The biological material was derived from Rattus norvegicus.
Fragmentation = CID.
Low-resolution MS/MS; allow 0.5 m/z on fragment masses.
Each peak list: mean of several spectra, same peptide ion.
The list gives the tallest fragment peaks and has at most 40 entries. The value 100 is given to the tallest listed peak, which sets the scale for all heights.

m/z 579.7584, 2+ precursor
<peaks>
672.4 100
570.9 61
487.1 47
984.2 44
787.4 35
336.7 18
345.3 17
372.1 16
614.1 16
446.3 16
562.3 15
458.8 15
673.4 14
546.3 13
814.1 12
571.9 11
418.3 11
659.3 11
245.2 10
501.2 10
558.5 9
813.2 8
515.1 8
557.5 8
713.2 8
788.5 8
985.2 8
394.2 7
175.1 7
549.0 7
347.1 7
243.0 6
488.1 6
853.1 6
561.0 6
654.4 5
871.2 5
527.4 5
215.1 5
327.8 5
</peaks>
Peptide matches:
* C[Pyro-carbamidomethyl]VEDPETGLR, 0.99
Matched intensity: 72%; Species: Rattus norvegicus; Residues the ladder does not order: C1-V2, P5-E6
Matched peaks:
* 175.1 = y1
* 215.1 = a2
* 243.0 = b2
* 327.8 = y6-H2O++
* 336.7 = y6++
* 345.3 = y3
* 372.1 = b3
* 394.2 = y7++
* 446.3 = y4
* 458.8 = y8++
* 487.1 = b4
* 488.1 = b4 isotope
* 570.9 = parent-H2O++
* 654.4 = y6-H2O
* 672.4 = y6
* 673.4 = y6 isotope
* 713.2 = b6
* 787.4 = y7
* 788.5 = y7 isotope
* 871.2 = b8
* 984.2 = b9
* 985.2 = b9 isotope